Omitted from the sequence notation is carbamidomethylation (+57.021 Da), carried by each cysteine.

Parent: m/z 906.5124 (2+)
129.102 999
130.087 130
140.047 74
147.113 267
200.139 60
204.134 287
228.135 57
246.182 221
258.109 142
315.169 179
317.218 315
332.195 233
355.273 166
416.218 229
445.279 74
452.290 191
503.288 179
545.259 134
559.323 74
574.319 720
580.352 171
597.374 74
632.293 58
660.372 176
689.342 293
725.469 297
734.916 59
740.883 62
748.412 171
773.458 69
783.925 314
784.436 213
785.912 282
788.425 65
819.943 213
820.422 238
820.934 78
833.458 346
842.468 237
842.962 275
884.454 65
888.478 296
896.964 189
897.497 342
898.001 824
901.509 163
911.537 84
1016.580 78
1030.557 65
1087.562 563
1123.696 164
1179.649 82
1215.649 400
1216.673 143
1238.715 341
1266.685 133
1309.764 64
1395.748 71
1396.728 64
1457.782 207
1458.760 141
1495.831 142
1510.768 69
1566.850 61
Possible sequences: {"KLLNQKGELVDAGEAVK": "99%"}
Precursor error: -2.8 ppm; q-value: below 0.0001; Species: Nematostella vectensis; Precursor neutral mass: 1811.010 Da; Residues the ladder does not order: N4-Q5, G13-E14
Peak annotations: 129.102 [y1-H2O] | 898.001 [precursor-NH3^2] | 574.319 [y6] | 1087.562 [y11] | 1215.649 [y12] | 833.458 [b16^2] | 897.497 [precursor-H2O^2] | 1238.715 [b11] | 317.218 [y3] | 783.925 [b15^2] | 725.469 [b6] | 689.342 [y7] | 785.912 [y15^2] | 147.113 [y1] | 842.468 [y16^2] | 246.182 [y2] | 1457.782 [y14] | 452.290 [b4-NH3] | 315.169 [internal KGE] | 503.288 [y5] | 580.352 [b5-NH3] | 748.412 [b14^2] | 355.273 [b3] | 1123.696 [b10] | 901.509 [y9] | 258.109 [internal AGE] | 1495.831 [b14] | 130.087 [y1-NH3] | 911.537 [b8] | 597.374 [b5] | 1030.557 [y10] | 788.425 [y8] | 1309.764 [b12] | 1566.850 [b15] | 200.139 [internal LN-CO] | 228.135 [internal LN]

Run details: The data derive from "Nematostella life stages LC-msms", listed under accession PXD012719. In terms of species, the sample is from Nematostella vectensis. The protease here was trypsin. Run on Q Exactive, fragmented with HCD.